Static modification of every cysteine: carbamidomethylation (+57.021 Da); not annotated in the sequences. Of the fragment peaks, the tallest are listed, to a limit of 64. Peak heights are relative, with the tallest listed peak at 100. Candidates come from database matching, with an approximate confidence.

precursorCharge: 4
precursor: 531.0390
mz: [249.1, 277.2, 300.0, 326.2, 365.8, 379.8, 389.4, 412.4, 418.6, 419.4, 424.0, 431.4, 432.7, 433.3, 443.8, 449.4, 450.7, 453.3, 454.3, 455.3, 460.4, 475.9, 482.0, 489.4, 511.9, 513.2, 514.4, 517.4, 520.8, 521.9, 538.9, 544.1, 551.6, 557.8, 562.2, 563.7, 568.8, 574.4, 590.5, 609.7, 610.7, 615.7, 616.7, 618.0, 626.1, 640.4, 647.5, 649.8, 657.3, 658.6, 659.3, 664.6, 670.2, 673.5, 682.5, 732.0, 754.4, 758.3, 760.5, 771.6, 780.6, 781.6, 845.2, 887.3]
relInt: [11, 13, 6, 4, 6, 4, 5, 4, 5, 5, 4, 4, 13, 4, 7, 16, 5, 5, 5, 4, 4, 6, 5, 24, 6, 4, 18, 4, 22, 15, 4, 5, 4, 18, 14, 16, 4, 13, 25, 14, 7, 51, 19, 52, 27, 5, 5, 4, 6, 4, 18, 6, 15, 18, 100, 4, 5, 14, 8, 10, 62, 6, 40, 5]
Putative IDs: {"IYGVEPVESAVLSGGKPGPHK": "confident"}
PTMs: none
Molecular formula: C96H153N25O29
Precursor error: +0.1 ppm
Share of listed intensity explained: 60%
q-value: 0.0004
Measured neutral mass: 2120.127 Da
Order not fixed by the main ion series: G3-V4, S13-K21
Annotated peaks: a2 249.1, b2 277.2, y9^2 432.7, b4 433.3, y10^2 489.4, b10-H2O^2 514.4, y16^3 520.8, y11^2 538.9, b5 562.2, y17^3 or b11-H2O^2 563.7, y12^2 574.4, y19^3 615.7, y13^2 618.0, b6 659.3, y20^3 670.2, y14^2 682.5, y15^2 732.0, b7 758.3, y16^2 780.6, y17^2 845.2, b8 887.3

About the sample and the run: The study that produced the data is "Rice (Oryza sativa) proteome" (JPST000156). The biological source of the sample is Oryza sativa. The sample: material: undifferentiated cultured cells; extract: tryptic digest. Protease: trypsin. MS used: LTQ Orbitrap. Expect fragment mass errors of up to 0.5 m/z.